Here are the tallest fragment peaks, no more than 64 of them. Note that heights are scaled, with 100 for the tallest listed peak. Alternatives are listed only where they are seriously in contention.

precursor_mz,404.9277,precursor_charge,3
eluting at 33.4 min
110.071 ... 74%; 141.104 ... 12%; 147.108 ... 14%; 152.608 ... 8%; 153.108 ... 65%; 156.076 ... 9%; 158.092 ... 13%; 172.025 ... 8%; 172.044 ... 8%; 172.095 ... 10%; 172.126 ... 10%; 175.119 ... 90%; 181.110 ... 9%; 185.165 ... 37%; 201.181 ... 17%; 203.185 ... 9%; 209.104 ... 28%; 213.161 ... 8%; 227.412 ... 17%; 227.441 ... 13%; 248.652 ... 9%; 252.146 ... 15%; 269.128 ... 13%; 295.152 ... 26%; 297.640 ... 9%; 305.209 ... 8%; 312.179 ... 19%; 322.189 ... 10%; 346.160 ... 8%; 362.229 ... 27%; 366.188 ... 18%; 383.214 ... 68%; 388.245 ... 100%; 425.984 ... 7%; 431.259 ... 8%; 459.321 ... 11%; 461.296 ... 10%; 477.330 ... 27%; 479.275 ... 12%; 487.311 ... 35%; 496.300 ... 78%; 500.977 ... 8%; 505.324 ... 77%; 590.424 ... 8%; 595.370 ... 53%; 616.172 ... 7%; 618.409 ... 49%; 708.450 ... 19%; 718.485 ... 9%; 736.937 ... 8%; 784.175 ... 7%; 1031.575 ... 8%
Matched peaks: 175.12: y1 +R | 312.18: y2 +H | 383.21: y3 +A | 496.30: y4 +I | 248.65: y4^2+ | 595.37: y5 +V | 708.45: y6 +L | 505.32: b2 +[+304.2054]-TV | 618.41: b3 +L | 158.09: y1-NH3 | 295.15: y2-NH3 | 366.19: y3-NH3 | 479.28: y4-NH3 | 487.31: b2-H2O | 477.33: a2 | 590.42: a3 | 181.11: internal-AH-CO | 185.17: internal-VL-CO | 209.10: internal-AH | 213.16: internal-VL | 322.19: internal-IAH | 110.07: imm(H)
Top candidate: [+304.2054]-TVLVIAHR
How sure: 99%
Modifications: an iTRAQ 8-plex tag on the N-terminus | Monoisotopic mass: 1211.7657 Da | Bond coverage: 6 of 7 | Residues whose order the peaks leave open: T1-V2

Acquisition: The sample originates from Capra hircus. Conditions of this sample: strain: Anhui white goat; material: ovary; itraq mix: prepubertal and pubertal ovaries. Proteins were proteolysed with trypsin. The mass spectrometer was Q Exactive HF.